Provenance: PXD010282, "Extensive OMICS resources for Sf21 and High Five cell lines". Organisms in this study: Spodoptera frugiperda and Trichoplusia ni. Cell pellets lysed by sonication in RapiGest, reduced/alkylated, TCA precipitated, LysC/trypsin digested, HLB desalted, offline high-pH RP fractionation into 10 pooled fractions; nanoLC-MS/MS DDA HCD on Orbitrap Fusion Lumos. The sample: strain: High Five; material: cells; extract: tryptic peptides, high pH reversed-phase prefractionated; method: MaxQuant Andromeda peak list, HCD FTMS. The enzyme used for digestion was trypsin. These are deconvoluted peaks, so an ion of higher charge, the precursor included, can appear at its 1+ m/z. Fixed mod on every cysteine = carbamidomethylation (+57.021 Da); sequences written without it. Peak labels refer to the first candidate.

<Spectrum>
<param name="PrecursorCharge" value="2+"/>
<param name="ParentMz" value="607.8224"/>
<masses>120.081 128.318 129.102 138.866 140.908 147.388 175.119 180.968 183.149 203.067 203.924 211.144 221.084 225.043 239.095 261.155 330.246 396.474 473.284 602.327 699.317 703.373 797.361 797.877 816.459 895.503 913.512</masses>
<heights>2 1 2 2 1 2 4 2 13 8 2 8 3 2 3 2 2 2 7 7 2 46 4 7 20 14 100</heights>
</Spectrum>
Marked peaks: {"y1": 175.119, "y4": 473.284, "y5": 602.327, "y6": 703.373, "y7": 816.459, "y8": 913.512, "b2": 203.067, "y8-H2O": 895.503, "int(PL-CO)": 183.149, "int(PL)": 211.144}
Possible peptides:
1. SDVPLTEGQLR (confidence 0.99)
PTMs: none | Formula: C51H87N15O19 | Theoretical neutral mass: 1213.6303 Da | Precursor error: -0.0 ppm | Neutral mass: 1213.630 Da | Residues the ladder does not order: S1-D2, G8-L10